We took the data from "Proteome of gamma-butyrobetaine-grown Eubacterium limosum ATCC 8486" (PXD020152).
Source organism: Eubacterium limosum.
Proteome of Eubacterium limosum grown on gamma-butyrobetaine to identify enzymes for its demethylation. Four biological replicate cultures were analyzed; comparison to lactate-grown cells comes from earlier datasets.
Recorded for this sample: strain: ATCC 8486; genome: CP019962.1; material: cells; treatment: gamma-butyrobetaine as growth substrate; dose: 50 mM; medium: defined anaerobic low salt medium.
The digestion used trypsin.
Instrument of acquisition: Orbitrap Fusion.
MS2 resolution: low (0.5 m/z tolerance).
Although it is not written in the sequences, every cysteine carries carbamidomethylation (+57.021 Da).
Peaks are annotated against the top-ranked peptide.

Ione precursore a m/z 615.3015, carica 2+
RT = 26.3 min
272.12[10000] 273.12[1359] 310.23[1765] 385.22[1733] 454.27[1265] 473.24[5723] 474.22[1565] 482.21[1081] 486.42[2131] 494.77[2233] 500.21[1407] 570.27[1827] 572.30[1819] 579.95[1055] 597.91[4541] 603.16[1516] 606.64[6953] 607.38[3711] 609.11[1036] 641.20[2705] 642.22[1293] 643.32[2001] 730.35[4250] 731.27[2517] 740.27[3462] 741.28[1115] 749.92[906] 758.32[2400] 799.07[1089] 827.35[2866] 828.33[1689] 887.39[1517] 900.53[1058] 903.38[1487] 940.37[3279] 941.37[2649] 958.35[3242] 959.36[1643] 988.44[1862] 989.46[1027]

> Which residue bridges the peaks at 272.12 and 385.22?
The gap equals 113.10 and corresponds to leucine or isoleucine (L/I), which has a residue mass of 113.08.

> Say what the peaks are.
| m/z | ion |
|---|---|
| 272.12 | y2 |
| 606.64 | precursor-H2O++ |
| 730.35 | y6 |
| 940.37 | b9-H2O |
| 958.35 | b9 |
| 827.35 | b8-H2O |
| 731.27 | y6 M+1 |
| 486.42 | y9++ |
| 570.27 | y5 |
| 385.22 | y3 |
| 828.33 | b8-H2O M+1 |
| 959.36 | b9 M+1 |
| 500.21 | b5 |
| 482.21 | b5-H2O |
| 900.53 | y8 |

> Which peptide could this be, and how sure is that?
EEAGICNAIPR
Estimated probability: 0.99
Not ruled out: none

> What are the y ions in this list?
y2, y3, y5, y6, y8 and y9.

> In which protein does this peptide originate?
Corrinoid activation enzyme RamQ (ramQ, P0DX10), residues 554 to 564 (other genes whose proteins hold it: 1).

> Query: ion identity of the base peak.
m/z 272.12: y2, the last 2 residues (PR), charge 1+.

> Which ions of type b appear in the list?
b5 and b9.